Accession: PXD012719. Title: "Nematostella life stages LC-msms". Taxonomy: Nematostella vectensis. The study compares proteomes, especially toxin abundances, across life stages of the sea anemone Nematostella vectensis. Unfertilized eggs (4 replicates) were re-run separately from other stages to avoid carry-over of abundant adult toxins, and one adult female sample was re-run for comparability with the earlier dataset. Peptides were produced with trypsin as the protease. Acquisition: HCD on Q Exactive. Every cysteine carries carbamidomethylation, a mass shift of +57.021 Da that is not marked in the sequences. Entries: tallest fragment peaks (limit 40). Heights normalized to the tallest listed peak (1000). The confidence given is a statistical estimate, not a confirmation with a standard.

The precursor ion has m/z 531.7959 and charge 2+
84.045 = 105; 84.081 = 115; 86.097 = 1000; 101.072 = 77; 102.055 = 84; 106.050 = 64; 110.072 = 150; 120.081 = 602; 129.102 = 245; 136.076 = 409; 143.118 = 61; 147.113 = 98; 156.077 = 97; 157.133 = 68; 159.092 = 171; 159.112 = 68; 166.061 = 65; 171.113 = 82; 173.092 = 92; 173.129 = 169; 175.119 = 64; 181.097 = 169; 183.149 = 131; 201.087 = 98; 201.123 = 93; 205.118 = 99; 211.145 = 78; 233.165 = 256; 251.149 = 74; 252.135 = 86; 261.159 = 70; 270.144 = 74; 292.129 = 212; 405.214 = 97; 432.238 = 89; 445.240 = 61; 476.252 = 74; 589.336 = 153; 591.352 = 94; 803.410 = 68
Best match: YQILAPTAVS
P(correct): 70%
Next best: nothing close
Ion assignments: 106.050 [y_1], 205.118 [y_2], 292.129 [b_2], 405.214 [b_3], 589.336 [b_5], 252.135 [internal APT-18], 270.144 [internal APT], 84.045 [imm Q-17], 86.097 [imm L/I], 101.072 [imm Q], 136.076 [imm Y]